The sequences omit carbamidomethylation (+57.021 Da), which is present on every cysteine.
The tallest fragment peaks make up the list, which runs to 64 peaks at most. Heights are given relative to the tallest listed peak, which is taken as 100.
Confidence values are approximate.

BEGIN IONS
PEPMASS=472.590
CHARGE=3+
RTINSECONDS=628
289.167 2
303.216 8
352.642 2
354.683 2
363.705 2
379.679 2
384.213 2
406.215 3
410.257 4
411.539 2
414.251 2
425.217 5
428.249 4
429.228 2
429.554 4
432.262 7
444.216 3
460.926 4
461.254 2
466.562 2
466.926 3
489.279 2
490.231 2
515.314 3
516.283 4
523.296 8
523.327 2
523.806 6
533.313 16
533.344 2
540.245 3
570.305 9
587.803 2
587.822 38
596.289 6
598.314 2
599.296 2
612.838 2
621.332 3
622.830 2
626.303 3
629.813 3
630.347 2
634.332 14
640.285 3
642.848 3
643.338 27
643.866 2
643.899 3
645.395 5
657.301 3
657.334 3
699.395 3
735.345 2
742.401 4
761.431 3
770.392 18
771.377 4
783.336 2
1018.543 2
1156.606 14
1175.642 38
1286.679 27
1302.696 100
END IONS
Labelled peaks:
y2: 303.216
y3: 432.262
y4: 533.313
y8++: 523.296
y9++: 587.803
y10: 1302.696
b6: 770.392
b10++: 621.332
y3-H2O: 414.251
y4-NH3: 516.283
y9-H2O: 1156.606
y10-H2O++: 642.848
y10-NH3++: 643.338
p-NH3+++: 466.926
Possible peptides:
  LQERENLTEKR (secure)
Molecular formula: C58H102N20O21
Monoisotopic mass: 1414.7528 Da
Matched intensity: 46%
Observed mass: 1414.748 Da
Stretches of unproven order: R4-N6

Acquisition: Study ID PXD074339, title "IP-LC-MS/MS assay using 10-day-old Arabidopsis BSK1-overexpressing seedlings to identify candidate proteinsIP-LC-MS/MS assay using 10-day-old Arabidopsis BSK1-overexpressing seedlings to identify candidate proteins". Species sampled: Arabidopsis thaliana. Experimental condition: material: seedlings; time: 10 days; extract: anti-GFP immunoprecipitation. The digest was prepared with trypsin. Instrument: timsTOF Pro; fragmentation: CID.